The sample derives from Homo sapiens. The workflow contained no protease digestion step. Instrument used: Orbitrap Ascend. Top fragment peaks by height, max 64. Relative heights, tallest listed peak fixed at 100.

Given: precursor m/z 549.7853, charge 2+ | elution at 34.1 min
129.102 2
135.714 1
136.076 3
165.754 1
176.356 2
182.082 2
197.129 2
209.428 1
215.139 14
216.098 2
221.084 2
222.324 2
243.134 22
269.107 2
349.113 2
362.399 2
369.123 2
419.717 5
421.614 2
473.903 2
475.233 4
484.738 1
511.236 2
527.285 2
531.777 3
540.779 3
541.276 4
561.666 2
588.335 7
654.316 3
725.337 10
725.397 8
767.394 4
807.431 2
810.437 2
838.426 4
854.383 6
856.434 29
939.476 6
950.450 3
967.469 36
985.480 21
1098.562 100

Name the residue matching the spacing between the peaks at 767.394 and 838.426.
For a gap of 71.032, the match is alanine (A), with residue mass 71.037.

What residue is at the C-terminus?
The residue is leucine or isoleucine (L/I).

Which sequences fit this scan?
IEMHKQAEI
Assignment confidence: 99%

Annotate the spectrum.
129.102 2 unassigned
135.714 1 unassigned
136.076 3 unassigned
165.754 1 unassigned
176.356 2 unassigned
182.082 2 unassigned
197.129 2 unassigned
209.428 1 unassigned
215.139 14 a2
216.098 2 unassigned
221.084 2 unassigned
222.324 2 unassigned
243.134 22 b2
269.107 2 internal-MH
349.113 2 unassigned
362.399 2 unassigned
369.123 2 unassigned
419.717 5 b7++
421.614 2 unassigned
473.903 2 unassigned
475.233 4 b8-H2O++
484.738 1 unassigned
511.236 2 b4
527.285 2 unassigned
531.777 3 unassigned
540.779 3 precursor-H2O++
541.276 4 precursor-NH3++
561.666 2 unassigned
588.335 7 y5
654.316 3 unassigned
725.337 10 unassigned
725.397 8 y6
767.394 4 b6
807.431 2 unassigned
810.437 2 unassigned
838.426 4 b7
854.383 6 unassigned
856.434 29 y7
939.476 6 a8
950.450 3 b8-NH3
967.469 36 b8
985.480 21 y8
1098.562 100 precursor

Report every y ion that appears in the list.
y5, y6, y7 and y8.

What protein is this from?
Transducin-like enhancer protein 2 (TLE2, Q04725), residues 72 to 80; number of other genes with the same peptide: 2.

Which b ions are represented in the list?
b2, b4, b6, b7 and b8.